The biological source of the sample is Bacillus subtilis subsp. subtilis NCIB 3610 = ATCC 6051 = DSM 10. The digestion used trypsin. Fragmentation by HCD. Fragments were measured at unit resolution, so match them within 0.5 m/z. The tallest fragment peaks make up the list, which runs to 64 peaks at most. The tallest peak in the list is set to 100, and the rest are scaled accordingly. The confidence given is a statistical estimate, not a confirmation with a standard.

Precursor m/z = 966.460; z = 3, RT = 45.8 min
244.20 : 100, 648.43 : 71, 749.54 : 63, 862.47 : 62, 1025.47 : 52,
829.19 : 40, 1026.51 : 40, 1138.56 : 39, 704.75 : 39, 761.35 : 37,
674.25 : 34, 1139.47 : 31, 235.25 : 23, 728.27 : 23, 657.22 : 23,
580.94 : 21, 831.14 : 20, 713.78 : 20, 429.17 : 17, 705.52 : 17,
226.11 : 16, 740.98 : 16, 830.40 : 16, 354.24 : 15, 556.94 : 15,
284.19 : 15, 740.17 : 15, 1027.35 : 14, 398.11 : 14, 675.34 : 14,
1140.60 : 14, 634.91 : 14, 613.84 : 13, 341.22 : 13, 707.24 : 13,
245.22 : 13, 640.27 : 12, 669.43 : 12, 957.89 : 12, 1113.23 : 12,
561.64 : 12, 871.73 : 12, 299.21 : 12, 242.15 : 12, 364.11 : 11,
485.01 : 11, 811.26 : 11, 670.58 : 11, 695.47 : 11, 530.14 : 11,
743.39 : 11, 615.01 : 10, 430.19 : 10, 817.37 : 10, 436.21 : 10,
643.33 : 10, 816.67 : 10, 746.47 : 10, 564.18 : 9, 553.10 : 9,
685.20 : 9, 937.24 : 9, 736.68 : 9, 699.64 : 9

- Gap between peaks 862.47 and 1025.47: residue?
  Gap 163.00: tyrosine (Y), residue mass 163.06.

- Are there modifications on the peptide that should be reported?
  No modifications to list.

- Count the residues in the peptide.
  Peptide length = 28 residues.

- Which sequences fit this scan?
  AENHEFTPADGGSLAYVIYTSGSTGQPK (0.99)

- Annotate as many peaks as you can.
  {"226.11": "y2-18", "244.20": "y2", "354.24": "y3-18", "429.17": "y4", "530.14": "y5", "556.94": "b10(2+)", "564.18": "b5-17", "613.84": "b12(2+)", "657.22": "b13(2+) or y7-17", "674.25": "y7", "675.34": "y7 iso1", "704.75": "b14-18(2+)", "713.78": "b14(2+)", "728.27": "b6", "736.68": "y14(2+)", "743.39": "y8-18", "749.54": "b15(2+)", "761.35": "y8", "811.26": "b7-18", "829.19": "b7", "831.14": "b16(2+)", "862.47": "y9", "1025.47": "y10", "1026.51": "y10 iso1", "1138.56": "y11", "1139.47": "y11 iso1"}

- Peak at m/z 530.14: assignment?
  That peak, m/z 530.14, is y5: the last 5 residues (TGQPK), charge 1+.